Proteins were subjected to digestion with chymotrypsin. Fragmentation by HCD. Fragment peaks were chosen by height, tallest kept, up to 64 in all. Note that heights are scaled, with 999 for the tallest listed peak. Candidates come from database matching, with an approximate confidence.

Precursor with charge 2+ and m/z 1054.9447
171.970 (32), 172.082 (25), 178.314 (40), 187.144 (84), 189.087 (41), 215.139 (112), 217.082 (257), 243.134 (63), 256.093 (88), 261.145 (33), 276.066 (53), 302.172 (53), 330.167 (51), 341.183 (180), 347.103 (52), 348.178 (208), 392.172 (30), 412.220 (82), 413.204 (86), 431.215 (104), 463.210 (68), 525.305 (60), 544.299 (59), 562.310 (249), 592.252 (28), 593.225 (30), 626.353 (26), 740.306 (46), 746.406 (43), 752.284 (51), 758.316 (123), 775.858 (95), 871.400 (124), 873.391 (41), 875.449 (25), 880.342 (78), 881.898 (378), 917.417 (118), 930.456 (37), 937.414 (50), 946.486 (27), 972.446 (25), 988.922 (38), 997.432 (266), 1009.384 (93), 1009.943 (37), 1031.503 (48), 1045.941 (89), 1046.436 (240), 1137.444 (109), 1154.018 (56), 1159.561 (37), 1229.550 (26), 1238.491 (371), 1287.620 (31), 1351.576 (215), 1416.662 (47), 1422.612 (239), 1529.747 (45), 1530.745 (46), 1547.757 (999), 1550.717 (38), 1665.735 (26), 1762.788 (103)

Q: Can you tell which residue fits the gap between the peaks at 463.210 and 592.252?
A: The residue mass of glutamate (E) is 129.043, which matches the gap of 129.042.

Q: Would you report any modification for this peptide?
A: Yes, the peptide bears carbamidomethylation on C2, carbamidomethylation on C13 and carbamidomethylation on C18.

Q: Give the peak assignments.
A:
392.172  y3 +RGC[+57.0215]
463.210  y4 +A
592.252  y5 +E
752.284  y6 +C[+57.0215]
880.342  y7 +Q
1009.384  y8 +E
1137.444  y9 +Q
1238.491  y10 +T
1351.576  y11 +I
1422.612  y12 +A
1550.717  y13 +K
775.858  y13++
1665.735  y14 +D
1762.788  y15 +P
881.898  y15++
917.417  y16++ +A
997.432  y17++ +C[+57.0215]
276.066  b2 +DC[+57.0215]
347.103  b3 +A
758.316  b7
871.400  b8 +I
972.446  b9 +T
1229.550  b11 +QE
937.414  b16++
873.391  y15-NH3++
988.922  y17-NH3++
740.306  b7-H2O
1045.941  parent-H2O++
1046.436  parent-NH3++
187.144  int(IT-CO)
215.139  int(IT)
341.183  int(PDK)
412.220  int(APDK)
525.305  int(PDKAI)
626.353  int(PDKAIT)

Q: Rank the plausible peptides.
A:
* DC[+57.0215]APDKAITQEQC[+57.0215]EARGC[+57.0215], probability 99%